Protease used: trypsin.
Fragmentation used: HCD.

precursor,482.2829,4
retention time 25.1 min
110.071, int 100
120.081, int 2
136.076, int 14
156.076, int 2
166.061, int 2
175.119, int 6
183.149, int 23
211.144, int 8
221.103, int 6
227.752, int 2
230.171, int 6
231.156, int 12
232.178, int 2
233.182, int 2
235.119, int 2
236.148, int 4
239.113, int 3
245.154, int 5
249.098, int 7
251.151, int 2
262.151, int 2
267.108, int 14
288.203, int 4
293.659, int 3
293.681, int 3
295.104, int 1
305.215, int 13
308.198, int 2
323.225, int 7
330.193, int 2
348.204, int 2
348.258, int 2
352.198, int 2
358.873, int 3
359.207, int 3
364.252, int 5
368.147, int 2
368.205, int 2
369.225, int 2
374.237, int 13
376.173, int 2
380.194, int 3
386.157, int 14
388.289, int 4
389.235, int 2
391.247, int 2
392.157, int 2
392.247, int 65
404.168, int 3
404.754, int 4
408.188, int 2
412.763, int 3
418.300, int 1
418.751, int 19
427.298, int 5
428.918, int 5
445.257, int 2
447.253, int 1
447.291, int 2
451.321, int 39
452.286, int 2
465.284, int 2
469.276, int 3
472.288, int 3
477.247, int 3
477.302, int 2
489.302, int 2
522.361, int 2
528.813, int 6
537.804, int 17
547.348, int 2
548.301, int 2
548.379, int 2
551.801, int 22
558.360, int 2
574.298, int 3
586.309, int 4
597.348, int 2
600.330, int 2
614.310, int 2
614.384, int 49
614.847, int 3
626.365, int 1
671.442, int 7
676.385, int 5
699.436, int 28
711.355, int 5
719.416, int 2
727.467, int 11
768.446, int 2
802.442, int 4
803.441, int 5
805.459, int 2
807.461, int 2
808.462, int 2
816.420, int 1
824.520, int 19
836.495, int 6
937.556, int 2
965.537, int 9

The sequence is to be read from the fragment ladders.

The precursor sits at m/z 482.2829 with charge 4+, so the neutral mass is 1925.102 Da.

The y-ion series, read from the C-terminus, with a start of 19.018 (water plus a proton):
y1 451.321: +432.303 = K(+304.21)
y2 614.384: +163.063 = Y
y3 727.467: +113.083 = L/I
y4 824.520: +97.053 = P
What is left from the last y ion to MH+: 1101.59 = residues left unassigned

b series read N-terminus first; origin at a proton (1.007):
b1 392.247: +391.240 = S with the terminal +304.21
b2 489.302: +97.055 = P
b4 699.436: +210.134 = possibly L/I + P
b5 836.495: +137.059 = H
b6 965.537: +129.042 = E

b 965.537 plus y 824.520 differs from the neutral mass plus two protons by 137.06 = H

Combined: [+304.2071]-SP[210.134]HEHPLYK[+304.2071]. These steps give only the mass of each gap. I and L are not distinguished.

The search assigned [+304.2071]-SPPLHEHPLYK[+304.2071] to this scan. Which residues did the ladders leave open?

- PL: calculated 210.137, observed 210.134
Total: 1925.102 Da calculated, 1925.102 Da from the precursor.

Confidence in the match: 0.99
Fragment assignments:
* 110.071 = imm. H
* 136.076 = imm. Y
* 183.149 = internal PL-28
* 211.144 = internal PL
* 235.119 = internal HP
* 239.113 = internal HE-28
* 249.098 = internal HE-18
* 251.151 = internal LH
* 267.108 = internal HE
* 305.215 = tag ion
* 308.198 = internal PPL
* 348.204 = internal PLH
* 364.252 = a1
* 368.205 = b7^3
* 380.194 = internal LHE
* 386.157 = internal HEH-18
* 392.247 = b1
* 404.168 = internal HEH
* 412.763 = y4^2
* 418.751 = b5^2
* 445.257 = internal PPLH
* 451.321 = y1
* 477.247 = internal PLHE
* 489.302 = b2
* 551.801 = b7^2
* 558.360 = a3
* 574.298 = internal PPLHE
* 600.330 = b8^2
* 614.384 = y2
* 671.442 = a4
* 699.436 = b4
* 711.355 = internal PPLHEH
* 719.416 = y9^2
* 727.467 = y3
* 824.520 = y4
* 836.495 = b5
* 965.537 = b6